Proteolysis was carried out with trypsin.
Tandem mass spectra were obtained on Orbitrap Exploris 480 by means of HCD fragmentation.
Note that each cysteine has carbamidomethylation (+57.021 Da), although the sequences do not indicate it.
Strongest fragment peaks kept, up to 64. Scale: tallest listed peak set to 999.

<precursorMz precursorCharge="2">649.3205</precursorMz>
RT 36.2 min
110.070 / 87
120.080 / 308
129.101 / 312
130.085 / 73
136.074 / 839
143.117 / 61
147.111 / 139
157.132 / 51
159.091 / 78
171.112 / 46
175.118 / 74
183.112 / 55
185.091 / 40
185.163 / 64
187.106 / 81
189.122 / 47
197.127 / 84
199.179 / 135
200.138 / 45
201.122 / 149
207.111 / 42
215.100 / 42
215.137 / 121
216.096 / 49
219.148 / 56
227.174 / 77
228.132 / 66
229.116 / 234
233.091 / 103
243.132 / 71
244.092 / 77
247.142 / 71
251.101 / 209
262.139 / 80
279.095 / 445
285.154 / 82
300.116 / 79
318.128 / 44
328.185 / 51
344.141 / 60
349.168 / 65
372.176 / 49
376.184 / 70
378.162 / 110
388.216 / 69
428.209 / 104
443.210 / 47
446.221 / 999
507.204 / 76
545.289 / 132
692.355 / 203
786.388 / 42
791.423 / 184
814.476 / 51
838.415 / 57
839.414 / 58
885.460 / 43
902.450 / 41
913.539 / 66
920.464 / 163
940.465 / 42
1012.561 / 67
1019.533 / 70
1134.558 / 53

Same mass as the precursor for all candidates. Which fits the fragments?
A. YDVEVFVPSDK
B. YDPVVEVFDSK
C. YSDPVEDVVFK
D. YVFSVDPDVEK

Option A, YDVEVFVPSDK. A count of matched b and y ions gives 13 for A, 5 for B, 3 for C and 2 for D.

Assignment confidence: 99%
Explained peaks: 147.111 [y1+], 262.139 [y2+], 349.168 [y3+], 446.221 [y4+], 545.289 [y5+], 692.355 [y6+], 791.423 [y7+], 920.464 [y8+], 1019.533 [y9+], 1134.558 [y10+], 279.095 [b2+], 378.162 [b3+], 507.204 [b4+], 129.101 [y1-H2O+], 130.085 [y1-NH3+], 428.209 [y4-H2O+], 902.450 [y8-H2O+], 251.101 [a2+], 185.091 [PS internal], 187.106 [DV-CO internal], 197.127 [VP internal], 201.122 [VE-CO internal], 215.100 [DV internal], 219.148 [VF-CO internal], 229.116 [VE internal], 247.142 [VF internal], 300.116 [PSD internal], 328.185 [VEV internal], 344.141 [DVE internal], 376.184 [EVF internal], 443.210 [DVEV internal], 120.080 [Imm-F], 136.074 [Imm-Y]